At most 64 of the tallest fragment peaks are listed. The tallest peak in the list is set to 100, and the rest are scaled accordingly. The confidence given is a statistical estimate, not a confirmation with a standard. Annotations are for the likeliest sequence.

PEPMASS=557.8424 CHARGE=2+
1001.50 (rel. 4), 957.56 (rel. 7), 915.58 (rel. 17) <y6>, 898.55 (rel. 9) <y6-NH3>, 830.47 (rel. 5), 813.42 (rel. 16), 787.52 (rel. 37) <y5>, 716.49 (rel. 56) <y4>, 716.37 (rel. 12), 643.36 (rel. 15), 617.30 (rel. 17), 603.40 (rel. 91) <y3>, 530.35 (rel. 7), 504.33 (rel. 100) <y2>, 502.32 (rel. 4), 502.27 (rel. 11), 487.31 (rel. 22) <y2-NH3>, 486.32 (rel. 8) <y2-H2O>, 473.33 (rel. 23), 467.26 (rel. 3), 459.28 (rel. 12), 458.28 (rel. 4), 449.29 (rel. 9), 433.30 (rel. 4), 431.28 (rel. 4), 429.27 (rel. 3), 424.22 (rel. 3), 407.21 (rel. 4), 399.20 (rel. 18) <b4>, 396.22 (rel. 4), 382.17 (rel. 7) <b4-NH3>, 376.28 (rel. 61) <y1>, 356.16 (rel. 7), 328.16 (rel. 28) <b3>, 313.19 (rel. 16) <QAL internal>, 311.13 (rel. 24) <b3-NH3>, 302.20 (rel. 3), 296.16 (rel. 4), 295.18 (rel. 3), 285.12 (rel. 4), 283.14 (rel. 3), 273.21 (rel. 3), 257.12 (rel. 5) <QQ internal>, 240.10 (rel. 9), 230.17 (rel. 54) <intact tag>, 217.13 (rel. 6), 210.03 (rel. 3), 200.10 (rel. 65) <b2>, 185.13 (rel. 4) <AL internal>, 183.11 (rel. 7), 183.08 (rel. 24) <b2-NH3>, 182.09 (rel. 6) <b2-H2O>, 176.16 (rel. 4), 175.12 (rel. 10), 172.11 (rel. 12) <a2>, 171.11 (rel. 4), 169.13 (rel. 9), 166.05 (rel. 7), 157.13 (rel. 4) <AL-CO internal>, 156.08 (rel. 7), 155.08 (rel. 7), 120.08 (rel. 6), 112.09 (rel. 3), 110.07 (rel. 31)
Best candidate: AQQALVQK[+229.1629] - high
Modified residues: a TMT 6/10/11-plex tag on K8 | Elemental formula: C46[13C]4H88N13[15N]O14 | Calculated monoisotopic mass: 1113.6709 Da | Matched intensity: 68% | Backbone bonds with an ion: 6 of 7 | Residues whose order the peaks leave open: A1-Q2

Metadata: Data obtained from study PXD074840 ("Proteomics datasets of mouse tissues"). Sample: Mus musculus. Conditions of this sample: strain: C57BL/6N; sex: male and female mixed in TMT set. Peptides were produced with trypsin as the protease. Acquired on Orbitrap Exploris 240 with HCD.